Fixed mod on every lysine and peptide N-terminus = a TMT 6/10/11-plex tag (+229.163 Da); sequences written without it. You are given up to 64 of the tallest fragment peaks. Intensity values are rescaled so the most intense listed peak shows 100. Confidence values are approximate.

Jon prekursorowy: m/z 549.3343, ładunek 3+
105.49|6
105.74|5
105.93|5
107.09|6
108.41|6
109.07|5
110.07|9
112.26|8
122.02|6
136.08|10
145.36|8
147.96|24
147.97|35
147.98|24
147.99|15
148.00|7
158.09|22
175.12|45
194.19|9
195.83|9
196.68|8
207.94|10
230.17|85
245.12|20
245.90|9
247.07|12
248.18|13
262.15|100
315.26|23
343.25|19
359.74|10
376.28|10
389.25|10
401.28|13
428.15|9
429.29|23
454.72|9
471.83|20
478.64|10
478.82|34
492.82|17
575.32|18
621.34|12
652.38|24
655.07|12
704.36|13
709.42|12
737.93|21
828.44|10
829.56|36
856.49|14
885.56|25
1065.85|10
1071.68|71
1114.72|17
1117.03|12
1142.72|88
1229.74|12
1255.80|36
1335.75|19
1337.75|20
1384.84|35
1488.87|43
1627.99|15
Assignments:
175.12 y1 +R
262.15 y2 +S
575.32 y5 +AIE
704.36 y6 +E
652.38 y9²⁺ +KEL
343.25 b1 +I
829.56 b3 +KE
471.83 b4²⁺ +L
1071.68 b5 +E
1142.72 b6 +A
1255.80 b7 +I
1384.84 b8 +E
158.09 y1-NH3
245.12 y2-NH3
315.26 a1
1114.72 a6
230.17 cleaved tag
Interpretation: IKELEAIESR (prob. 0.99)
Formula: C67[13C]8H130N16[15N]2O22 | Intensity explained: 51% | Bond coverage: 8 of 9 | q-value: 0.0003

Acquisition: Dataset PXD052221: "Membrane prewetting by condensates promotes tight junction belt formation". Sample origin: Canis lupus familiaris. The sample: strain: MDCK-II. Proteins were proteolysed with trypsin. The data come from Orbitrap Fusion Lumos.